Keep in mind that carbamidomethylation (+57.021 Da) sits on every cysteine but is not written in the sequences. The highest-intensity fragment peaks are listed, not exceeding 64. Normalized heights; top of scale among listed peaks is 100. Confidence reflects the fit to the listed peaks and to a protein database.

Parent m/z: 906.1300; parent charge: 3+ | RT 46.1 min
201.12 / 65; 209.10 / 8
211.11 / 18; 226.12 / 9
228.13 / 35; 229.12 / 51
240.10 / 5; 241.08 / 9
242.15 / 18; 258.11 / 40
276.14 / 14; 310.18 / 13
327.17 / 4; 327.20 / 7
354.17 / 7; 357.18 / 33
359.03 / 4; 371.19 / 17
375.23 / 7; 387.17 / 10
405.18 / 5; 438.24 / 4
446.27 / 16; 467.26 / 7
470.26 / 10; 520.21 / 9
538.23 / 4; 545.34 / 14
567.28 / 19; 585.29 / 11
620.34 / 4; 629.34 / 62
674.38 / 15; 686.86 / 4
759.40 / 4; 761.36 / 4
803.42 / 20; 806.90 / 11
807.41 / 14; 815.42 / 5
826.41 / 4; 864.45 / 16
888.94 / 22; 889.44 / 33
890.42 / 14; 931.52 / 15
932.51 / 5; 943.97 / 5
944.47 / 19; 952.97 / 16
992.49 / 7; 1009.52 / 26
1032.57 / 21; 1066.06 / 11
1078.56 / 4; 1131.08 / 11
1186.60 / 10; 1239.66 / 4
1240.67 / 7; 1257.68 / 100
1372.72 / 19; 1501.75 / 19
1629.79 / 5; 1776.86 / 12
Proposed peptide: EVVQEILQFQEDPQTKEEVASLR as its M+1 isotope (prob. 0.90)
Theoretical neutral mass: 2714.3763 Da
Intensity explained: 88%
Bond coverage: 16 of 22
From protein: Periplakin (PPL, O60437)
Protein positions: 1290-1312
Taxon: Homo sapiens
Observed mass: 2715.368 Da (M+1 peak)
Residues the ladder does not order: E1-V2, V3-E5, P13-Q14, S21-R23
Identified fragments:
* 375.23 = y3
* 446.27 = y4
* 545.34 = y5
* 674.38 = y6
* 803.42 = y7
* 931.52 = y8
* 1032.57 = y9
* 1257.68 = y11
* 629.34 = y11^2
* 1372.72 = y12
* 686.86 = y12^2
* 1501.75 = y13
* 1629.79 = y14
* 815.42 = y14^2
* 1776.86 = y15
* 888.94 = y15^2
* 952.97 = y16^2
* 1009.52 = y17^2
* 1066.06 = y18^2
* 229.12 = b2
* 585.29 = b5
* 1239.66 = y11-H2O
* 620.34 = y11-H2O^2
* 806.90 = y14-NH3^2
* 943.97 = y16-H2O^2
* 944.47 = y16-NH3^2
* 211.11 = b2-H2O
* 310.18 = b3-H2O
* 438.24 = b4-H2O
* 567.28 = b5-H2O
* 201.12 = a2
* 226.12 = internal PQ
* 228.13 = internal VQ
* 240.10 = internal QE-H2O
* 242.15 = internal LQ
* 258.11 = internal QE
* 276.14 = internal QF
* 327.17 = internal PQT
* 327.20 = internal VVQ
* 357.18 = internal VQE
* 371.19 = internal QEI
* 387.17 = internal FQE-H2O
* 405.18 = internal FQE
* 470.26 = internal VQEI
* 520.21 = internal FQED
* 807.41 = y14-NH3^2 iso1
* 889.44 = y15^2 iso1
* 1240.67 = y11-H2O iso1

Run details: The origin of the sample is Homo sapiens. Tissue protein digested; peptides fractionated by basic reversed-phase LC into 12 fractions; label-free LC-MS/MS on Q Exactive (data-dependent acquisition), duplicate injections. Recorded for this sample: material: lung tissue; clinical group: adjacent non-tumor lung; method: label-free LC-MS/MS, Q Exactive, basic reversed-phase fractionation; fraction: bRPLC fraction 11. Proteins were digested with trypsin. Peptide fragmentation: HCD.